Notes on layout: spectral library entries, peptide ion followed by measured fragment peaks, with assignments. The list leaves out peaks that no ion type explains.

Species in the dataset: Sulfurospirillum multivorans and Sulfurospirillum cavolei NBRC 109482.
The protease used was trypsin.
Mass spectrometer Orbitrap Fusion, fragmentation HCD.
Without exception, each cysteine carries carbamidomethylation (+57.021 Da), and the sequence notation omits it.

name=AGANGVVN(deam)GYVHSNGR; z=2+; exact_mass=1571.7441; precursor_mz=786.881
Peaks
110.071 | 52 <imm(H)>
129.066 | 43 <b2>
136.076 | 88 <imm(Y)>
172.071 | 40 <internal NG>
173.056 | 28 <internal N(deam)G>
175.119 | 57 <y1>
186.087 | 31 <internal AN>
200.103 | 49 <b3>
232.140 | 31 <y2>
243.109 | 71 <internal GAN>
271.140 | 106 <internal NGV>
297.119 | 33 <b4-17>
314.146 | 74 <b4>
346.183 | 54 <y3>
354.141 | 169 <b5-17>
371.167 | 90 <b5>
433.215 | 193 <y4>
442.241 | 147 <a6>
445.216 | 32 <y8^2>
452.226 | 52 <b6-18>
453.209 | 254 <b6-17>
470.236 | 103 <b6>
502.731 | 77 <y9^2>
541.310 | 25 <a7>
551.294 | 34 <b7-18>
552.262 | 75 <y10^2>
569.305 | 40 <b7>
570.275 | 280 <y5>
630.311 | 43 <y12^2>
669.344 | 116 <y6>
684.333 | 31 <b8>
687.332 | 54 <y13^2>
777.877 | 48 <parent-18^2>
778.370 | 108 <parent-17^2>
832.406 | 86 <y7>
889.428 | 454 <y8>
987.429 | 63 <y9-17>
1004.455 | 999 <y9>
1085.513 | 44 <y10-18>
1086.509 | 46 <y10-18 isotope>
1103.523 | 956 <y10>
1140.544 | 25 <b12>
1202.591 | 96 <y11>
1259.614 | 134 <y12>
//
Assignment confidence: 99%

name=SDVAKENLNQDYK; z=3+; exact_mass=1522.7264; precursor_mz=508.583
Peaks
129.102 | 999 <y1-18>
130.086 | 131 <y1-17>
136.076 | 225 <imm(Y)>
143.118 | 85 <internal VA-28>
147.113 | 347 <y1>
171.113 | 65 <internal VA>
175.072 | 592 <a2>
185.056 | 30 <b2-18>
187.108 | 271 <internal DV-28>
200.140 | 272 <internal AK>
203.066 | 672 <b2>
215.103 | 104 <internal DV>
226.082 | 46 <internal EN-18>
228.134 | 33 <internal NL>
240.135 | 41 <internal KE-18>
243.109 | 54 <internal NQ>
244.093 | 58 <internal EN>
258.145 | 35 <internal KE>
284.124 | 28 <b3-18>
286.140 | 45 <internal DVA>
292.166 | 67 <y2-18>
302.135 | 123 <b3>
310.176 | 809 <y2>
329.182 | 63 <internal AKE>
339.166 | 28 <internal ENL-18>
355.162 | 58 <b4-18>
357.177 | 29 <internal ENL>
358.136 | 88 <internal NQD>
372.188 | 41 <internal KEN>
373.172 | 47 <b4>
425.204 | 155 <y3>
428.251 | 82 <internal VAKE>
443.226 | 50 <internal AKEN>
471.221 | 29 <internal ENLN>
485.273 | 34 <internal KENL>
535.252 | 69 <y4-18>
536.236 | 111 <y4-17>
553.263 | 175 <y4>
567.776 | 83 <y9-17^2>
576.289 | 344 <y9^2>
603.295 | 116 <y10-17^2>
611.808 | 489 <y10^2>
630.310 | 52 <b6>
650.279 | 104 <y5-17>
652.830 | 84 <y11-17^2>
661.342 | 310 <y11^2>
667.306 | 461 <y5>
710.345 | 49 <y12-17^2>
718.856 | 131 <y12^2>
726.344 | 54 <b7-18>
744.354 | 177 <b7>
780.391 | 130 <y6>
857.439 | 30 <b8>
877.409 | 44 <y7-17>
894.434 | 280 <y7>
1005.466 | 85 <y8-18>
1006.453 | 89 <y8-17>
1023.477 | 429 <y8>
1134.545 | 35 <y9-17>
1151.571 | 81 <y9>
1222.609 | 36 <y10>
//
Assignment confidence: 99%